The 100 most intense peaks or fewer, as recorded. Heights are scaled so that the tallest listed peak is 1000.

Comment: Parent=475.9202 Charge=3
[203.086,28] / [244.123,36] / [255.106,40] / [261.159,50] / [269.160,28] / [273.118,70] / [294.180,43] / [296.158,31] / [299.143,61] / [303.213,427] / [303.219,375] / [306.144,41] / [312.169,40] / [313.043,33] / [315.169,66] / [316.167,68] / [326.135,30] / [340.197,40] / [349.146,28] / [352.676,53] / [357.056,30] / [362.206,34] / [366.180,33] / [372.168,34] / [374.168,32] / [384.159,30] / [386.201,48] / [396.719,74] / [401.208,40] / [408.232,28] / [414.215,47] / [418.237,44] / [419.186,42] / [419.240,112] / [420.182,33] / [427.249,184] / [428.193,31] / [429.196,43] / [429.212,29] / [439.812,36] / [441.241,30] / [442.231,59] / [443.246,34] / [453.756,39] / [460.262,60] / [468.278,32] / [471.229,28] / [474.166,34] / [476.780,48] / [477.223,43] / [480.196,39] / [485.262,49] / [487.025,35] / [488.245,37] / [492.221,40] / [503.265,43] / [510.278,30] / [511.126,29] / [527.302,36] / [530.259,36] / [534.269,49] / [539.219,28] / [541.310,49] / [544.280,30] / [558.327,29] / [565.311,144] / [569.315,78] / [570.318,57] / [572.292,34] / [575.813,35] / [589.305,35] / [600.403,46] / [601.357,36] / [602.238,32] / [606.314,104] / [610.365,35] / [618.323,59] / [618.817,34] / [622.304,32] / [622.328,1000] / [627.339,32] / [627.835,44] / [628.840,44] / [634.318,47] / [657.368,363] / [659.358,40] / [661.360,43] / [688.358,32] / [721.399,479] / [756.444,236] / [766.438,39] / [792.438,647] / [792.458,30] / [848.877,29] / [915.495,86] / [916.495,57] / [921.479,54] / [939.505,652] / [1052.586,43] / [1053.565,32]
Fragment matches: 303.213: y2, 418.237: y3, 565.311: y4, 622.328: y5, 721.399: y6, 792.438: y7, 396.719: y7 2+, 939.505: y8, 1052.586: y9, 627.339: y11 2+, 374.168: b4, 634.318: b6, 401.208: y3-NH3, 921.479: y8-H2O, 618.323: y11-H2O 2+, 618.817: y11-NH3 2+, 255.106: ANS-H2O internal, 261.159: LF internal, 273.118: ANS internal, 315.169: NSL internal, 386.201: ANSL internal, 627.835: y11 2+ iso1
Best candidate: TANSLFAVGFDKR
Estimated confidence: 99%
Runners-up: n/a
Modified residues: none
Monoisotopic mass: 1424.7412 Da
Share of listed intensity explained: 50%
Cleavages seen: 9 of 12
Source protein: Probable oxidoreductase (CCNA_00403, A0A0H3C6R5)
Neutral mass: 1424.739 Da

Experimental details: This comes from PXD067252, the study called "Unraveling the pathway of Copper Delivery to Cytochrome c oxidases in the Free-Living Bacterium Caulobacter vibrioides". Sample organism: Caulobacter vibrioides NA1000. The sample: strain: NA1000; material: whole cells. Proteins were cut into peptides with trypsin. Mass spectrometer used: timsTOF Pro.